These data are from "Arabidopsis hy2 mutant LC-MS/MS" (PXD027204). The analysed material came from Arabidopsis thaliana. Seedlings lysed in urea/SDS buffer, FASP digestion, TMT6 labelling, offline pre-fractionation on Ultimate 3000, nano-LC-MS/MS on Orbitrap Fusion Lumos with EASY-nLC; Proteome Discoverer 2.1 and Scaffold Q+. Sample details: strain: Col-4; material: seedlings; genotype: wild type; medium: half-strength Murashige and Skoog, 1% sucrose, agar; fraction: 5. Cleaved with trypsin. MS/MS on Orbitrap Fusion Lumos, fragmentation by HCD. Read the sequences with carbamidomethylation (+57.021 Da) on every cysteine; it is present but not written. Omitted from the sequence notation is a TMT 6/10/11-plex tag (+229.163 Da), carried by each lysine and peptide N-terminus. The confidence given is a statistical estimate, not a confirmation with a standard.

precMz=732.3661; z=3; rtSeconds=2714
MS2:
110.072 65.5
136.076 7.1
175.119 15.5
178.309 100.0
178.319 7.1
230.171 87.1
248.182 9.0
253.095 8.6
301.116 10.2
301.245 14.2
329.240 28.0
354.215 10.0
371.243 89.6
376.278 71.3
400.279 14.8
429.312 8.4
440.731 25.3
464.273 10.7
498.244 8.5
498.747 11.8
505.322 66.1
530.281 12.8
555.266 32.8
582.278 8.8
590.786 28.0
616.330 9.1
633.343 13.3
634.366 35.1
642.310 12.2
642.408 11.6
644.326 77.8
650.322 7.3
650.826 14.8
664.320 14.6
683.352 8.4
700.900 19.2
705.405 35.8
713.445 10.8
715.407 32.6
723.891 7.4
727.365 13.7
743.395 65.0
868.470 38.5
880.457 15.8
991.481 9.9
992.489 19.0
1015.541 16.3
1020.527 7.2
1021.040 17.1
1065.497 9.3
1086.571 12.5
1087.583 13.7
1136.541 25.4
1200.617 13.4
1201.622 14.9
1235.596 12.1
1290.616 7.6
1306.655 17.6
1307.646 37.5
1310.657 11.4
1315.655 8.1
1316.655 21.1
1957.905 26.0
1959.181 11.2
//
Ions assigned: 376.278 (y1), 505.322 (y2), 634.366 (y3), 705.405 (y4), 868.470 (y5), 1015.541 (y6), 1086.571 (y7), 1200.617 (y8), 1315.655 (y9), 530.281 (b3), 644.326 (b4), 743.395 (b5), 880.457 (b6), 440.731 (b6++), 498.244 (b7++), 555.266 (b8++), 590.786 (b9++), 664.320 (b10++), 582.278 (b9-NH3++), 616.330 (a4), 253.095 (int. HN(deam)), 301.116 (int. N(deam)NA), 110.072 (H immonium), 136.076 (Y immonium), 230.171 (whole tag), 1087.583 (y7 isotope), 1201.622 (y8 isotope)
Hits:
1) GENNVHN(deam)NAFYAEEK	95%
Modifications: deamidation on N7
Mass error: +3.1 ppm
Share of listed intensity explained: 53%
Precursor neutral mass: 2194.076 Da
Order not shown by the fragments: G1-N3